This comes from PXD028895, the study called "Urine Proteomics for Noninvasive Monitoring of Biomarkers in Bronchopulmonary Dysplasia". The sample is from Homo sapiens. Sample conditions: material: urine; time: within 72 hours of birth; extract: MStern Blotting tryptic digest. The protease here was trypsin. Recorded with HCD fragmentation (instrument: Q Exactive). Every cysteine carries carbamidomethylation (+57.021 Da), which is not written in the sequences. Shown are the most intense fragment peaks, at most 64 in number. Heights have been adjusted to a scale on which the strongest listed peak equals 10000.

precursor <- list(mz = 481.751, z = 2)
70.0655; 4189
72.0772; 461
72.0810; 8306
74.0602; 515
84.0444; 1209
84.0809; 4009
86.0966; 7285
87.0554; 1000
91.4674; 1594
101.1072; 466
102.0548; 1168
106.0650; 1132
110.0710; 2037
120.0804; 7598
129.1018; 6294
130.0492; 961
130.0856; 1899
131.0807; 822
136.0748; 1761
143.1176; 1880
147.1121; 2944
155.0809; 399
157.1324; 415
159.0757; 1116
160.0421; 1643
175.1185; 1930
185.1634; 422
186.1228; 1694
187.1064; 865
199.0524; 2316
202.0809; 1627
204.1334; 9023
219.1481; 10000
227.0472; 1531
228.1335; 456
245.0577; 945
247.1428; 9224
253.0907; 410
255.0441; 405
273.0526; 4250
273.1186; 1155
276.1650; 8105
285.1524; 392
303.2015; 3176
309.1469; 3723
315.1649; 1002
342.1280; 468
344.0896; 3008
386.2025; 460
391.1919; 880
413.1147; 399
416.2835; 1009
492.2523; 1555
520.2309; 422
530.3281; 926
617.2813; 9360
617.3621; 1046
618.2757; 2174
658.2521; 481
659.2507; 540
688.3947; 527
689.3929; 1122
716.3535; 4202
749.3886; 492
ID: FVVPEDTR (prob. 99%)
Mods: none
Chemical formula: C43H67N11O14
Share of listed intensity explained: 47%
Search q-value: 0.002
Termini: one end was not made by the enzyme
Residues whose order the peaks leave open: F1-V2
What each peak is:
70.0655; 4189 Imm-P
72.0772; 461 ?
72.0810; 8306 Imm-V
74.0602; 515 Imm-T
84.0444; 1209 Imm-E-18
84.0809; 4009 ?
86.0966; 7285 ?
87.0554; 1000 ?
91.4674; 1594 ?
101.1072; 466 ?
102.0548; 1168 Imm-E
106.0650; 1132 ?
110.0710; 2037 ?
120.0804; 7598 Imm-F
129.1018; 6294 ?
130.0492; 961 ?
130.0856; 1899 ?
131.0807; 822 ?
136.0748; 1761 ?
143.1176; 1880 ?
147.1121; 2944 ?
155.0809; 399 ?
157.1324; 415 ?
159.0757; 1116 ?
160.0421; 1643 ?
175.1185; 1930 y1
185.1634; 422 ?
186.1228; 1694 ?
187.1064; 865 ?
199.0524; 2316 ?
202.0809; 1627 ?
204.1334; 9023 ?
219.1481; 10000 a2
227.0472; 1531 ?
228.1335; 456 ?
245.0577; 945 ?
247.1428; 9224 b2
253.0907; 410 ?
255.0441; 405 ?
273.0526; 4250 ?
273.1186; 1155 ?
276.1650; 8105 y2
285.1524; 392 ?
303.2015; 3176 ?
309.1469; 3723 y5(2+)
315.1649; 1002 ?
342.1280; 468 internal PED
344.0896; 3008 ?
386.2025; 460 ?
391.1919; 880 y3
413.1147; 399 ?
416.2835; 1009 ?
492.2523; 1555 ?
520.2309; 422 y4
530.3281; 926 ?
617.2813; 9360 y5
617.3621; 1046 ?
618.2757; 2174 ?
658.2521; 481 ?
659.2507; 540 ?
688.3947; 527 ?
689.3929; 1122 ?
716.3535; 4202 y6
749.3886; 492 ?